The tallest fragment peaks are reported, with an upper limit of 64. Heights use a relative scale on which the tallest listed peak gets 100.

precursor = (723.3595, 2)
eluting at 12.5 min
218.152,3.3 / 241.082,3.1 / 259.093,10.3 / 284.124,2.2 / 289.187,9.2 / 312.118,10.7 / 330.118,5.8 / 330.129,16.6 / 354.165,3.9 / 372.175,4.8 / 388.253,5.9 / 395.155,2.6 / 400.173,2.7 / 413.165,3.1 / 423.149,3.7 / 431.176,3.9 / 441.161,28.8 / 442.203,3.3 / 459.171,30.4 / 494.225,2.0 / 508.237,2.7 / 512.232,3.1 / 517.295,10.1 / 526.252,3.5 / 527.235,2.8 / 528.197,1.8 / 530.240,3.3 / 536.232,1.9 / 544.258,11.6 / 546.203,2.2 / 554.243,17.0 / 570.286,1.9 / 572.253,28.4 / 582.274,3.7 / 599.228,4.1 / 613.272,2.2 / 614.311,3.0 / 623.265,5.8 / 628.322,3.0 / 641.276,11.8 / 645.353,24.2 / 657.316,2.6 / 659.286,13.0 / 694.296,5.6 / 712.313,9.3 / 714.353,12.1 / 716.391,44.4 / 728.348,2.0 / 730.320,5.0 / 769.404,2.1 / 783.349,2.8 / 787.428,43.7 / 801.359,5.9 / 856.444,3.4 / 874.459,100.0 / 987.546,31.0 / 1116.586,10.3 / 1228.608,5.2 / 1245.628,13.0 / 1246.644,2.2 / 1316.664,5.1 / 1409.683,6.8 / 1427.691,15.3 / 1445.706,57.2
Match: EAEELSAAQEVAAK
Certainty: confident, 99%
Mass error: -0.1 ppm
Intensity explained: 86%
Cleavages seen: 12 of 13
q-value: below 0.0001
Source protein: Large ribosomal subunit protein bL9 (rplI, B2URE5)
Location: 61-74
Protein's organism: Akkermansia muciniphila
Ions assigned:
218.15: y2 +AK
289.19: y3 +A
388.25: y4 +V
517.30: y5 +E
645.35: y6 +Q
716.39: y7 +A
787.43: y8 +A
874.46: y9 +S
987.55: y10 +L
1116.59: y11 +E
1245.63: y12 +E
1316.66: y13 +A
330.13: b3 +EAE
459.17: b4 +E
572.25: b5 +L
659.29: b6 +S
730.32: b7 +A
801.36: b8 +A
628.32: y6-NH3
856.44: y9-H2O
1228.61: y12-NH3
614.31: y12-H2O++
312.12: b3-H2O
441.16: b4-H2O
554.24: b5-H2O
641.28: b6-H2O
712.31: b7-H2O
783.35: b8-H2O
431.18: a4
544.26: a5
714.35: p-H2O++
1445.71: p
241.08: internal-EE-H2O
259.09: internal-EE
354.17: internal-EEL-H2O
372.18: internal-EEL

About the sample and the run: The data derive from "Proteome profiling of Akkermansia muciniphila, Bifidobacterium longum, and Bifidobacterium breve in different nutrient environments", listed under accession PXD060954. Species: Akkermansia muciniphila ATCC BAA-835. Sample conditions: strain: ATCC BAA-835; treatment: monoculture; medium: BHI base medium; material: cell pellet; time: 24 h. Proteins were proteolysed with trypsin. The instrument in this experiment was timsTOF Pro.